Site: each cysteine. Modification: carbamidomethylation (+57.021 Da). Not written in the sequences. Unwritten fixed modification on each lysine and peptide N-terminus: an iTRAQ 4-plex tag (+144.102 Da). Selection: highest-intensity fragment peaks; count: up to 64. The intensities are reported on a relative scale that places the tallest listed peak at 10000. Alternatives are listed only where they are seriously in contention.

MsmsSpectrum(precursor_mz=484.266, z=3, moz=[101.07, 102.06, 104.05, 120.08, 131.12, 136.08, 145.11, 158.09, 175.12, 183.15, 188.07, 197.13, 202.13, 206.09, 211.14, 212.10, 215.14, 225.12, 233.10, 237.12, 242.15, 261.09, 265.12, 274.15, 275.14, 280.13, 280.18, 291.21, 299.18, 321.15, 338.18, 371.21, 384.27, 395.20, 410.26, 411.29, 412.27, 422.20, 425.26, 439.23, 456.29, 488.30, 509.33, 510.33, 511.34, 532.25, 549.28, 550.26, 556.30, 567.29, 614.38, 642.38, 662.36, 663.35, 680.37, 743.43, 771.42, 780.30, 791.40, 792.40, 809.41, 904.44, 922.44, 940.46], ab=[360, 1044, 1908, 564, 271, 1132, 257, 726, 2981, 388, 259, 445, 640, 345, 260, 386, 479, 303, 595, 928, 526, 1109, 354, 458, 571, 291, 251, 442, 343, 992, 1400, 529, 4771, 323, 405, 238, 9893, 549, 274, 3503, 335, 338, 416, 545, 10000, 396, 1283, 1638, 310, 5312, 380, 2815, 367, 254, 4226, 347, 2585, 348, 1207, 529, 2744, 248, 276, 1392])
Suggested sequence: GPIVMELQTYR (prob. 99%)
Intensity explained: 88% | Bond coverage: 10 of 10 | Taxon: Mus musculus | Observed mass: 1449.776 Da | Stretches of unproven order: none
Fragment assignments: 101.07 immonium Q | 102.06 immonium E | 104.05 immonium M | 136.08 immonium Y | 145.11 tag ion | 158.09 y1-17 | 175.12 y1 | 183.15 internal PI-28 | 202.13 b1 | 211.14 internal PI | 233.10 internal ME-28 | 237.12 internal TY-28 | 242.15 internal LQ | 261.09 internal ME | 265.12 internal TY | 275.14 y4-18^2 | 299.18 b2 | 321.15 y2-17 | 338.18 y2 | 384.27 a3 | 412.27 b3 | 422.20 y3-17 | 439.23 y3 | 511.34 b4 | 549.28 y4-18 | 550.26 y4-17 | 567.29 y4 | 614.38 a5 | 642.38 b5 | 662.36 y5-18 | 663.35 y5-17 | 680.37 y5 | 743.43 a6 | 771.42 b6 | 791.40 y6-18 | 809.41 y6 | 922.44 y7-18 | 940.46 y7

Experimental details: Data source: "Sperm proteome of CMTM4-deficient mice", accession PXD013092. The analysed material came from Mus musculus. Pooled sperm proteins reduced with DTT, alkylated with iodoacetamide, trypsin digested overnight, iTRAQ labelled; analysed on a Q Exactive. Proteins were digested with trypsin. Instrument of acquisition: Q Exactive.